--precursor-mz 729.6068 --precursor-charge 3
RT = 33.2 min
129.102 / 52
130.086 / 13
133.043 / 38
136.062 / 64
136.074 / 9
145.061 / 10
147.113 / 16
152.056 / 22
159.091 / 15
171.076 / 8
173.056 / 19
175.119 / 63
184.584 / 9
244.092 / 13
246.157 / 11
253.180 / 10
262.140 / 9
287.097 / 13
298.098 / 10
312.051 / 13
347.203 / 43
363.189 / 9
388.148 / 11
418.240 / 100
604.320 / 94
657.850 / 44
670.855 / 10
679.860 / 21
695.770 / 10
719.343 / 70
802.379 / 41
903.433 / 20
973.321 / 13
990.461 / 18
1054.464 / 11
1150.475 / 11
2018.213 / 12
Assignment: DGNTC(cam)HC(cam)QC(cam)STM(ox)DWATAR (confidence 99%)
Intensity explained: 63%; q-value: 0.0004; Protein: Resistin-like gamma (Retnlg, Q8K426); Position in protein: 95-112; Taxon: Mus musculus; Observed mass: 2185.799 Da; Stretches of unproven order: D1-G2, C5-Q8, S10-M12
Ion assignments: 175.12 y1, 246.16 y2, 347.20 y3, 418.24 y4, 604.32 y5, 719.34 y6, 1054.46 y9, 173.06 b2, 287.10 b3, 388.15 b4, 973.32 b8, 802.38 y7-CH4SO, 903.43 y8-CH4SO, 990.46 y9-CH4SO, 145.06 a2, 298.10 C(cam)H internal, 133.04 imm(C(cam)), 159.09 imm(W)

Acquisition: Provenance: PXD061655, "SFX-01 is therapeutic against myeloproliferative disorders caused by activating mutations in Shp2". The sample material stems from Mus musculus. Experimental condition: material: CD11b+ myeloid bone marrow cells; genotype: Ptpn11 D61G heterozygous; time: 2 h; medium: serum-free medium; extract: TiO2-enriched phosphopeptides. The protein sample was treated with trypsin for digestion. Run on Q Exactive.